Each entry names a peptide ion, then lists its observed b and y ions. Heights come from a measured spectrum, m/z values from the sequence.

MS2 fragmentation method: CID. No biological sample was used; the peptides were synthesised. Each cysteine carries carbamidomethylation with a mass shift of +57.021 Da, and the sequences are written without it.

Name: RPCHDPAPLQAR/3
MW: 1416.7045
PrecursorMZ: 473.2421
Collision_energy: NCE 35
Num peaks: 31
175.119 2 y1+
244.153 1 y4++
246.156 2 y2+
254.161 5 b2+
276.129 4 b4++
292.679 29 y5++
328.198 2 y6++
333.642 52 b5++
374.215 8 y3+
376.724 28 y7++
382.169 18 b6++
414.192 2 b3+
417.687 100 b7++
434.238 8 y8++
466.214 9 b8++
487.299 6 y4+
502.767 2 y9++
522.756 2 b9++
551.251 8 b4+
582.783 5 y10++
584.352 89 y5+
622.304 3 b11++
631.309 9 y11++
655.389 3 y6+
666.278 34 b5+
752.441 27 y7+
763.330 1 b6+
834.368 14 b7+
867.468 1 y8+
1004.527 1 y9+
1044.504 1 b9+

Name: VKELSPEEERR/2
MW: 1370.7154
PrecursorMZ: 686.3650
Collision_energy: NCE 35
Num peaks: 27
228.171 8 b2+
279.168 1 b5++
327.695 2 b6++
331.220 68 y2+
357.213 21 b3+
392.216 1 b7++
408.204 9 y6++
451.720 14 y7++
460.263 40 y3+
470.297 13 b4+
508.262 100 y8++
521.259 2 b9++
557.329 21 b5+
572.783 39 y9++
589.305 37 y4+
599.309 8 b10++
636.831 29 y10++
654.382 44 b6+
718.348 2 y5+
783.425 25 b7+
815.401 45 y6+
902.433 22 y7+
912.467 33 b8+
1015.517 16 y8+
1041.510 67 b9+
1144.559 15 y9+
1197.611 47 b10+

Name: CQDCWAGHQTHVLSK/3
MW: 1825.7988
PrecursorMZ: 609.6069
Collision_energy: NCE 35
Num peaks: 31
174.118 1 y3++
234.145 4 y2+
289.096 7 b2+
292.182 1 y5++
347.229 4 y3+
404.123 7 b3+
446.297 4 y4+
475.264 6 y8++
503.775 18 y9++
539.294 19 y10++
564.154 3 b4+
572.208 5 b9++
583.356 5 y5+
632.333 15 y11++
684.404 8 y6+
691.262 6 b11++
712.349 25 y12++
740.796 6 b12++
750.233 1 b5+
769.862 100 y13++
797.338 15 b13++
812.462 7 y7+
821.271 2 b6+
840.854 7 b14++
878.292 10 b7+
949.521 1 y8+
1006.543 2 y9+
1015.351 1 b8+
1077.580 1 y10+
1244.457 1 b10+
1263.659 1 y11+

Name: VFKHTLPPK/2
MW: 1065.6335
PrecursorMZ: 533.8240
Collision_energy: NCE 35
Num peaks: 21
244.166 15 y2+
247.144 7 b2+
278.179 1 y5++
307.176 1 b5++
341.218 100 y3+
346.708 9 y6++
375.239 9 b3+
410.756 37 y7++
412.245 9 b7++
454.302 12 y4+
460.771 14 b8++
484.290 20 y8++
512.298 26 b4+
555.350 15 y5+
613.346 7 b5+
692.409 82 y6+
726.430 90 b6+
820.504 32 y7+
823.482 10 b7+
920.535 5 b8+
967.572 2 y8+

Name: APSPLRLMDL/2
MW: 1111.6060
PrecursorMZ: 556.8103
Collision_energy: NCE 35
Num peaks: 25
169.097 14 b2+
247.129 29 y2+
256.129 16 b3+
311.687 2 b6++
324.181 2 y5++
353.182 1 b4+
368.229 2 b7++
378.169 6 y3+
380.723 2 y6++
429.249 32 y7++
433.749 10 b8++
466.266 4 b5+
472.765 45 y8++
491.253 100 y4+
491.263 100 b9++
521.292 92 y9++
622.367 8 b6+
647.354 10 y5+
735.451 11 b7+
760.439 10 y6+
857.491 66 y7+
866.492 39 b8+
944.523 47 y8+
981.519 10 b9+
1041.576 1 y9+